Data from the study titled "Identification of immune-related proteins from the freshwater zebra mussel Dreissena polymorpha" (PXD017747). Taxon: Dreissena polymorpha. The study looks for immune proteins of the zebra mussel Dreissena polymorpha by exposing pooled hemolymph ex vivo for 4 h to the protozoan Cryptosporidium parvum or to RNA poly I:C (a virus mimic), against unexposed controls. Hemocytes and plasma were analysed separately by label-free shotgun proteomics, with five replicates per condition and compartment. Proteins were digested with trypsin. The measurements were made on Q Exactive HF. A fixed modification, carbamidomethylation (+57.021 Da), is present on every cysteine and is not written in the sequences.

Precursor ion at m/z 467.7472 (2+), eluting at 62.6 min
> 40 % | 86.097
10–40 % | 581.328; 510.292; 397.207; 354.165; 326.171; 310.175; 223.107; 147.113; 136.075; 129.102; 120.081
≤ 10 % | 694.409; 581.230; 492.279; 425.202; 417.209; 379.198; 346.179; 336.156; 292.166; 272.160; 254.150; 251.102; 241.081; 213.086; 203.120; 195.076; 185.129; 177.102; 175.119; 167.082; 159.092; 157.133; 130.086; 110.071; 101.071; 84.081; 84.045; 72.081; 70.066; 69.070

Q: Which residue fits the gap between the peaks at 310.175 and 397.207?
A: Gap: 87.032 | Match: serine (S) | Residue mass: 87.032

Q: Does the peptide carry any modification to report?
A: Yes, the peptide bears cyclisation to pyroglutamate on the N-terminus.

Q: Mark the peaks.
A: y1 +K (147.113), y2 +Y (310.175), y3 +S (397.207), y4 +L (510.292), y5 +A (581.328), y6 +I (694.409), b2 +(pyro)-QE (241.081), b3 +I (354.165), b4 +A (425.202), y1-H2O (129.102), y1-NH3 (130.086), y2-H2O (292.166), y3-H2O (379.198), y4-H2O (492.279), b3-H2O (336.156), a1 (84.045), a2 (213.086), a3 (326.171), IA-CO internal (157.133), IA internal (185.129), SY-CO internal (223.107), SY internal (251.102), ALS-H2O internal (254.150), ALS internal (272.160), immonium K-NH3 (84.081), immonium L/I (86.097), immonium Q (101.071), immonium Y (136.075)

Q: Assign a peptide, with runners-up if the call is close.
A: (pyro)-QEIALSYK
Confidence: 99%

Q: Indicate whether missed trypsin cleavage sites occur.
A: There are none.

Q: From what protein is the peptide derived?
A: Annexin (DPMN_098065, A0A9D4R6A9), residues 60 to 67 (shared; other genes: 1).

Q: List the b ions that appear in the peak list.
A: b2, b3 and b4.

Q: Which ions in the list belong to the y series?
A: y1, y2, y3, y4, y5 and y6.